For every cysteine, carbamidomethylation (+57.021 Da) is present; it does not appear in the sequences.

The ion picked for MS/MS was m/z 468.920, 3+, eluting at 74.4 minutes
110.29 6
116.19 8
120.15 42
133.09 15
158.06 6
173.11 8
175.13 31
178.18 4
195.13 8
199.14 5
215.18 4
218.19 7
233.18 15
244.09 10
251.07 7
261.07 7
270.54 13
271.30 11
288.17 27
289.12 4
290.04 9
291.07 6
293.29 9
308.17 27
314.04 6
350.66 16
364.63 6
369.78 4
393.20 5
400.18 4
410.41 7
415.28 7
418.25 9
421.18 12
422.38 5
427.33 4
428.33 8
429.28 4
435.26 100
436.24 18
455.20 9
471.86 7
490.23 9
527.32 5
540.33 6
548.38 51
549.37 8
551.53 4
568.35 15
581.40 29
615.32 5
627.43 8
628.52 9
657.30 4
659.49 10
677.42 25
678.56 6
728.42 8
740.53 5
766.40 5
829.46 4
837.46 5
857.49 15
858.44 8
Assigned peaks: 175.13 (y(1) +R) | 288.17 (y(2) +L) | 435.26 (y(3) +F) | 218.19 (y(3)(2+)) | 548.38 (y(4) +L) | 677.42 (y(5) +E) | 837.46 (y(6) +C) | 308.17 (b(3) +LGH) | 421.18 (b(4) +L) | 568.35 (b(5) +F) | 728.42 (b(6) +C) | 364.63 (b(6)(2+)) | 857.49 (b(7) +E) | 158.06 (y(1)-17) | 418.25 (y(3)-17) | 120.15 (F immonium) | 422.38 (b(4) 13C) | 436.24 (y(3) 13C) | 678.56 (y(5) 13C) | 858.44 (b(7) 13C)
Peptide matches:
- LGHLFCELFLR: 99%
Modified residues: only the fixed ones; Molecular formula: C66H101N17O15S; Intensity explained: 55%; Bonds covered: 8 of 10; Source protein: Crp/Fnr family transcriptional regulator (BK022_05920, A0A1S1P8P8); Location: 151-161; Species: Methylorubrum extorquens; Order taken from the database: L1-H3

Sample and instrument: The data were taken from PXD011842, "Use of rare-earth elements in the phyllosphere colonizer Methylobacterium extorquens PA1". This sample is of Methylorubrum extorquens PA1 origin. Cells lysed in 8 M urea by sonication, reduced with TCEP, alkylated with iodoacetamide, trypsin-digested, C18-desalted; nanoLC on a 50 cm EASY-Spray C18 column, Orbitrap Fusion DDA top-speed with HCD and ion-trap MS2. Proteins were digested with trypsin. Data were collected with HCD fragmentation on Orbitrap Fusion. The fragment scans are low resolution (about ±0.5 m/z).